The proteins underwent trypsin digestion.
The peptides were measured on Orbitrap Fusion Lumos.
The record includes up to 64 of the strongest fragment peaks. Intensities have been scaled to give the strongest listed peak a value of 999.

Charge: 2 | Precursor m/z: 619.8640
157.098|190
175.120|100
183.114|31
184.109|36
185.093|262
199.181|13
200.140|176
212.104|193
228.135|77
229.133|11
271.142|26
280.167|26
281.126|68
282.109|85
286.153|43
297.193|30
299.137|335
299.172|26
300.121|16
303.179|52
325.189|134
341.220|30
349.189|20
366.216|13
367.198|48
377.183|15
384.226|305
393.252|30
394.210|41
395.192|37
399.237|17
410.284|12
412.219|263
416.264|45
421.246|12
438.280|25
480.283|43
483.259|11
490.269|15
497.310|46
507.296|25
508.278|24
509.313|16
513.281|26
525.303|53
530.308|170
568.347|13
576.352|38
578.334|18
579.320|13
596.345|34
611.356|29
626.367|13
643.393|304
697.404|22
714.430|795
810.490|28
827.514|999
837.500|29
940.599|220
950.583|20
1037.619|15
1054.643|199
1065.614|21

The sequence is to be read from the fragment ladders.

The precursor appears at m/z 619.8640 with charge 2+; its neutral mass is 1237.713 Da.

y ladder, read from the C-terminal end, beginning with water plus a proton (19.018):
y1 175.120: +156.102 = R
y2 303.179: +128.059 = Q
y3 416.264: +113.085 = L/I
y4 530.308: +114.044 = N
y5 643.393: +113.085 = L/I
y6 714.430: +71.037 = A
y7 827.514: +113.084 = L/I
y8 940.599: +113.085 = L/I
y9 1054.643: +114.044 = N
Final y -> MH+: 184.08 = possibly P + S

b ions read from the N-terminal end; the starting point is a proton (1.007):
b2 185.093: +184.086 = possibly P + S
b3 299.137: +114.044 = N
b4 412.219: +113.082 = L/I
b5 525.303: +113.084 = L/I
b6 596.345: +71.042 = A

Reading, N- to C-terminus: [184.086]NLLALNLQR (unresolved stretches are given as masses). Any L could be I.

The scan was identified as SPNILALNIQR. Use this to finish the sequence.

Gap 184.086 -> SP (184.085)
The peptide's calculated mass is 1237.714 Da.

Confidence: near certain
Peak annotations:
157.10  a2
175.12  y1
184.11  int PN-CO
185.09  b2
200.14  int NI-CO
212.10  int PN
228.14  int NI
271.14  a3
281.13  b3-H2O
282.11  b3-NH3
286.15  y2-NH3
299.14  b3
299.17  int ALN
303.18  y2
325.19  int PNI
341.22  int NIL
384.23  a4
394.21  b4-H2O
395.19  b4-NH3
399.24  y3-NH3
412.22  b4
416.26  y3
497.31  a5
507.30  b5-H2O
508.28  b5-NH3
509.31  int PNILA
513.28  y4-NH3
525.30  b5
530.31  y4
568.35  a6
576.35  y10^2+
578.33  b6-H2O
579.32  b6-NH3
596.35  b6
611.36  precursor-NH3^2+
626.37  y5-NH3
643.39  y5
697.40  y6-NH3
714.43  y6
810.49  y7-NH3
827.51  y7
940.60  y8
1037.62  y9-NH3
1054.64  y9